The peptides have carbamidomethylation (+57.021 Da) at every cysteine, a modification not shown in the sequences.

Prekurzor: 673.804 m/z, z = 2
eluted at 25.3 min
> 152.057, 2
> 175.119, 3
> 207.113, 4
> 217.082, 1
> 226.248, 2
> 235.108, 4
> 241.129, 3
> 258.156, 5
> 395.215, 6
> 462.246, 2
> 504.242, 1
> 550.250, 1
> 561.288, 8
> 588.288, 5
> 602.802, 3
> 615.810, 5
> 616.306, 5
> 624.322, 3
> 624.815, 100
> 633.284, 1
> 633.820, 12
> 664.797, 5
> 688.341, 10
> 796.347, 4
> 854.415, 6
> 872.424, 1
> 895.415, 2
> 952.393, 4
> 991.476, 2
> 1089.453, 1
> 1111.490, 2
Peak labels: 175.119 y1, 462.246 y3, 688.341 y5, 952.393 y7, 1089.453 y8, 258.156 b2, 395.215 b3, 854.415 y7-98, 991.476 y8-98, 241.129 b2-17, 561.288 b5-98, 624.815 precursor-98^2+, 664.797 precursor-18^2+
First choice: TRHPS[Phospho]PETWR
Match probability: 0.99
Next best: none in contention
Mods: phosphorylation on S5
Share of listed intensity explained: 73%
Backbone bonds with an ion: 5 of 9
Precursor neutral mass: 1345.593 Da
Likely interfering peptide: YASEVYEKENN, charge 2, m/z 673.30; its peaks: 235.108 b2, 504.242 y4, 550.250 b5, 633.284 y5, 796.347 y6, 895.415 y7, 1111.490 y9

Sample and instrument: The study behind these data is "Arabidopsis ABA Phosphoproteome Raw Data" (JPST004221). Species of origin: Arabidopsis thaliana. The sample: strain: Col-0; genotype: wild type; material: root; treatment: abscisic acid (ABA); dose: 50 µM; time: 0 min; extract: phosphopeptide enrichment (HAMMOC). Proteolysis: trypsin. Acquisition: HCD on Q Exactive.